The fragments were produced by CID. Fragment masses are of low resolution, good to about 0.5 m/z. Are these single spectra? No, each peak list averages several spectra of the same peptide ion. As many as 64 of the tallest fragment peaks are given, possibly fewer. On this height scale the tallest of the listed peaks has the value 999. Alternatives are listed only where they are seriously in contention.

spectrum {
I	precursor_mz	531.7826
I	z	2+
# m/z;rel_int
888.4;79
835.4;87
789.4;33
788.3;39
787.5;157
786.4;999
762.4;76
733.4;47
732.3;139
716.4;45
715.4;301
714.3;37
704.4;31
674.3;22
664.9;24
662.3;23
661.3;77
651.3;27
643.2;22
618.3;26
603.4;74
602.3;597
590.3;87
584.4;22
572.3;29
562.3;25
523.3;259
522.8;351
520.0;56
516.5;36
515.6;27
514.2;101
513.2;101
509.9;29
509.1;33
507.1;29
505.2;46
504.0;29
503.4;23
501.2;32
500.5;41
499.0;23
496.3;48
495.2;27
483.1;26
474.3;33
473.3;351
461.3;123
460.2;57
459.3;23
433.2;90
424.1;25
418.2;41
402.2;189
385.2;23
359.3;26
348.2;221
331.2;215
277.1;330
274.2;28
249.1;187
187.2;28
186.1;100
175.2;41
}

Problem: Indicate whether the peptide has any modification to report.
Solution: The answer is no.

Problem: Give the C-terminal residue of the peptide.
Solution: R, that is, arginine.

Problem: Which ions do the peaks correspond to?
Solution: 175.2 (y1), 249.1 (a2), 274.2 (y2), 277.1 (b2), 331.2 (y3), 348.2 (b3), 402.2 (y4), 433.2 (a4), 461.3 (b4), 473.3 (y5), 474.3 (y5+i), 522.8 (prec-H2O(2+)), 562.3 (a5), 572.3 (b5-H2O), 590.3 (b5), 602.3 (y6), 603.4 (y6+i), 643.2 (b6-H2O), 661.3 (b6), 662.3 (b6+i), 714.3 (b7-H2O), 715.4 (y7), 716.4 (y7+i), 732.3 (b7), 733.4 (b7+i), 786.4 (y8), 787.5 (y8+i), 789.4 (b8), 888.4 (b9)

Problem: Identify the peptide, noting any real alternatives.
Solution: FEALEAAGVR (prob. 99%)

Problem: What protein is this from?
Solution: Succinate--CoA ligase [ADP-forming] subunit alpha, mitochondrial (SPAC16E8.17c, O13750), residues 301 to 310.

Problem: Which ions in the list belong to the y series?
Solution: y1, y2, y3, y4, y5, y6, y7 and y8.

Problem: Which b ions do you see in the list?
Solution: b2, b3, b4, b5, b6, b7, b8 and b9.

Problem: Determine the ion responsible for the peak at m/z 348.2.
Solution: The peak at m/z 348.2 comes from b3, that is, the first 3 residues (FEA), charge 1+.